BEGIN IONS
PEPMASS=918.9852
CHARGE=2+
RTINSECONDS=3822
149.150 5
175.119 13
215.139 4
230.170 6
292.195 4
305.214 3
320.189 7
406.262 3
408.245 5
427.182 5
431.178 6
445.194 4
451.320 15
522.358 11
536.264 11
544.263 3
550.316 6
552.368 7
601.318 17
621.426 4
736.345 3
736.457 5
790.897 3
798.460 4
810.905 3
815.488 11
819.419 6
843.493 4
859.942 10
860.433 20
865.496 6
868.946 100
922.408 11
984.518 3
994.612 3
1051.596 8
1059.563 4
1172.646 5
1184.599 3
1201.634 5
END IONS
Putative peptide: EISDVEISVEDVAK[TMTpro] (0.90)
Modified residues: a TMTpro tag on K14
Monoisotopic mass: 1835.9689 Da
Intensity explained: 19%
Backbone bonds with an ion: 8 of 13
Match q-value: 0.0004
Protein match: Titin (Ttn, A2ASS6)
Location: 3514-3527
Protein's organism: Mus musculus
Observed mass: 1835.956 Da
Stretches of unproven order: E1-D4, E6-I7, S8-V9
Peak assignments: 215.139 is a2 | 305.214 is cleaved tag | 427.182 is b4-H2O | 445.194 is b4 | 451.320 is y1 | 522.358 is y2 | 544.263 is b5 | 621.426 is y3 | 736.457 is y4 | 865.496 is y5 | 1051.596 is y7

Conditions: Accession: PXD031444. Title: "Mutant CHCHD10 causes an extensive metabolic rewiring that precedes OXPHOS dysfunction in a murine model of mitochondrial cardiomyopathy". The analysed material came from Mus musculus. Conditions of this sample: material: heart. Digestion of the proteins employed trypsin. MS/MS on Orbitrap Fusion Lumos, fragmentation by HCD.